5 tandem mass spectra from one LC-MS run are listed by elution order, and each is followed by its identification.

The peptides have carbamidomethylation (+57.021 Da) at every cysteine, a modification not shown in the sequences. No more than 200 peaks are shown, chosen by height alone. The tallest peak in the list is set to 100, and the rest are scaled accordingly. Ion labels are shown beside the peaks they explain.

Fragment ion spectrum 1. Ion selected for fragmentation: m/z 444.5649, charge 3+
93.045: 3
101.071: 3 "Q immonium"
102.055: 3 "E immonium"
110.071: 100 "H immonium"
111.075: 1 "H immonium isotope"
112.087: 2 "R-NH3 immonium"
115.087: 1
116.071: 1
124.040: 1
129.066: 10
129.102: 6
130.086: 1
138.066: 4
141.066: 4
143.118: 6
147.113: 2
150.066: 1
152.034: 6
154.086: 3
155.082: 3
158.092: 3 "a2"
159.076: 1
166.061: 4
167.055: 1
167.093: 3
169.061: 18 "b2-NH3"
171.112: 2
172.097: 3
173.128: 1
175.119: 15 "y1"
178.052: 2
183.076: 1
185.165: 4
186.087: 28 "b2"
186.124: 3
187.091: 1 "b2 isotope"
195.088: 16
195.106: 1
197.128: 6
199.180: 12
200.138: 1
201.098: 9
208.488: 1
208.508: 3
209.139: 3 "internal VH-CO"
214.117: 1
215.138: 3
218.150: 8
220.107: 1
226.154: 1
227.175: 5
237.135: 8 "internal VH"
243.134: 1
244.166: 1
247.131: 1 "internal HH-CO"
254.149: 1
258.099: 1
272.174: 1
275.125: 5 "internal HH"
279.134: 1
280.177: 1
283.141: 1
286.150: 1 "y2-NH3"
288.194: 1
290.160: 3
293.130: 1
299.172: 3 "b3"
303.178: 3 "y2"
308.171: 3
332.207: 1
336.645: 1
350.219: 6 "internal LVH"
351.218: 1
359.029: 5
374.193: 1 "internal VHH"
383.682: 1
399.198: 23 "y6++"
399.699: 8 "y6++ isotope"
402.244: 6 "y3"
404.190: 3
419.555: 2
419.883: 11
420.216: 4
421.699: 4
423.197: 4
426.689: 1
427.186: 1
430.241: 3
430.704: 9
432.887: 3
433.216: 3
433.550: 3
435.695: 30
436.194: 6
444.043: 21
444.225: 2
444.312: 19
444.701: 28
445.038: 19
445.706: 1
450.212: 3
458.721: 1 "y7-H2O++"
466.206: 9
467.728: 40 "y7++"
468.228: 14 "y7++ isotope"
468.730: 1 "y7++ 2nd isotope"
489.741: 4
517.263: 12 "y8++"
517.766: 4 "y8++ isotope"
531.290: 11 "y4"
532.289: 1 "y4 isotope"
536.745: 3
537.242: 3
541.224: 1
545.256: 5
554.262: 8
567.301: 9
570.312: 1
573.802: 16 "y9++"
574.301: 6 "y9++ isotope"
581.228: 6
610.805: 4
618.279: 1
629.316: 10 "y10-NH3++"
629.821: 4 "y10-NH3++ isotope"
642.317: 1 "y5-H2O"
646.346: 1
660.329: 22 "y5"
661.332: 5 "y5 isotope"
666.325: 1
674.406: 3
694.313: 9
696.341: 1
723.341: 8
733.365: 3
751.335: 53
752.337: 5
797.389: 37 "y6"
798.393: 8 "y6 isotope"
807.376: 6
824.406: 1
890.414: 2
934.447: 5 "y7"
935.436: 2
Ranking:
1. GQLVHHEEVQR (99%)
Elemental formula: C56H90N20O18 | Mass error: -1.0 ppm | Backbone bonds with an ion: 9 of 10 | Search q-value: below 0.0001 | Precursor neutral mass: 1330.673 Da | Residues the ladder does not order: G1-Q2

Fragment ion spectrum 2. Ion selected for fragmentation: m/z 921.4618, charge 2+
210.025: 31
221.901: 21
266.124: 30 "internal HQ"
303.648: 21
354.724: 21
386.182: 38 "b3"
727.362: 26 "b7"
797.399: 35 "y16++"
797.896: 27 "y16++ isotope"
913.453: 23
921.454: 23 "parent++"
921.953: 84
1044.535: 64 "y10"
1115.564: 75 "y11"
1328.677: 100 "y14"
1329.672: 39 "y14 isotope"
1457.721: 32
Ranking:
1. TFHQGGVAGDDITTGLPR (90%)
Elemental formula: C79H124N24O27 | Mass error: +1.2 ppm | Backbone bonds with an ion: 5 of 17 | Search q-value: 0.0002 | Precursor neutral mass: 1840.909 Da | Residues the ladder does not order: T1-F2, G5-V7, G9-R18

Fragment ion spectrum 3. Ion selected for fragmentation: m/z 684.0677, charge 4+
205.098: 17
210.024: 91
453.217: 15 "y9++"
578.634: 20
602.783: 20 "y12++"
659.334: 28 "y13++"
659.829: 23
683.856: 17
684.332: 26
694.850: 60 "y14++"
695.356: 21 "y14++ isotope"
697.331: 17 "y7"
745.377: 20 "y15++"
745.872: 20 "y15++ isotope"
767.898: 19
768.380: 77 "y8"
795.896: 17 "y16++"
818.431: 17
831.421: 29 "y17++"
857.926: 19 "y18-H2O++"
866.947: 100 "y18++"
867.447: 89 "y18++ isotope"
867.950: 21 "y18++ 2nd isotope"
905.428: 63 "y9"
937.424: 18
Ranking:
1. GSVDDGYSGYAATTAIEAVHAAGGEHAR (90%)
Elemental formula: C115H173N35O43 | Mass error: -0.3 ppm | Backbone bonds with an ion: 10 of 27 | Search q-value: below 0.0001 | Precursor neutral mass: 2732.242 Da | Residues the ladder does not order: G1-Y10, E17-V19, A22-R28

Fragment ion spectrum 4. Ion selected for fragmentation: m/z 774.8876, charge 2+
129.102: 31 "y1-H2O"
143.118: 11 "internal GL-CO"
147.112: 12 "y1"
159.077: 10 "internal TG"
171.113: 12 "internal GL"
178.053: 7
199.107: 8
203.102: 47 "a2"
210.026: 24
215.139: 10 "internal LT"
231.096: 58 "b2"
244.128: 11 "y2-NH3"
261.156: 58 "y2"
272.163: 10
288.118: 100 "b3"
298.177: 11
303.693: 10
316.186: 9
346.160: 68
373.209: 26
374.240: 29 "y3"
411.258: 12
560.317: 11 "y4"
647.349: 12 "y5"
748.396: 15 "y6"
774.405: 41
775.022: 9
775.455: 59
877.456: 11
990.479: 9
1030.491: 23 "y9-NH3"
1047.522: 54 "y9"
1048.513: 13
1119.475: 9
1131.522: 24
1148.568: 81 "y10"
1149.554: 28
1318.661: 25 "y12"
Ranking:
1. TEGLTGNQTSWINK (99%)
Elemental formula: C66H105N19O24 | Mass error: +1.7 ppm | Backbone bonds with an ion: 10 of 13 | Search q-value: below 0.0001 | Precursor neutral mass: 1547.761 Da | Residues the ladder does not order: T1-E2, G6-Q8

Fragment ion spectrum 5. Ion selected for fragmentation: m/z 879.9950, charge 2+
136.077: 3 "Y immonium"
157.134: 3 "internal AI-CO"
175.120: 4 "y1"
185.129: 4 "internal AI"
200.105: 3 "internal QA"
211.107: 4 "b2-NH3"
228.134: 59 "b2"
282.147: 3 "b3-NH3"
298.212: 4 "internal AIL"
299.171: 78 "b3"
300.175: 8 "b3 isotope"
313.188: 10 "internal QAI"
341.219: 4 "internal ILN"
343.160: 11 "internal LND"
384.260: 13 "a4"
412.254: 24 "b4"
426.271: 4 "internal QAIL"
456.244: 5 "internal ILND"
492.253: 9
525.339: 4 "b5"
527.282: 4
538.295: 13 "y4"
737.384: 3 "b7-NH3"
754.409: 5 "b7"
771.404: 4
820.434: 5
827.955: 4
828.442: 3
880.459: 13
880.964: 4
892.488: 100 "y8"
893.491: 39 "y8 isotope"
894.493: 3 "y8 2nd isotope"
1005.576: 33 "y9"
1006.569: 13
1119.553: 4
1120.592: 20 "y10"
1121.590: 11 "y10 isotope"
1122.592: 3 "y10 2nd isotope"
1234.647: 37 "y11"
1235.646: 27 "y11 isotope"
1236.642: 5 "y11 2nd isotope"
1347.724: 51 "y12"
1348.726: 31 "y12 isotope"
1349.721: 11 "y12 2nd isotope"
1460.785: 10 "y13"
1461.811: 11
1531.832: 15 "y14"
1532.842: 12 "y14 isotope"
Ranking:
1. VQAILNDLPSAVYISR (99%)
Elemental formula: C79H131N21O24 | Mass error: +4.5 ppm | Backbone bonds with an ion: 9 of 15 | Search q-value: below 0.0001 | Precursor neutral mass: 1757.975 Da | Residues the ladder does not order: V1-Q2, P9-V12, Y13-S15

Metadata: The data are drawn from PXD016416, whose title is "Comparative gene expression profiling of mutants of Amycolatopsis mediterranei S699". In terms of species, the sample is from Amycolatopsis mediterranei S699. Experimental condition: material: cells. Proteins were proteolysed with trypsin. Mass spectrometer used: Q Exactive.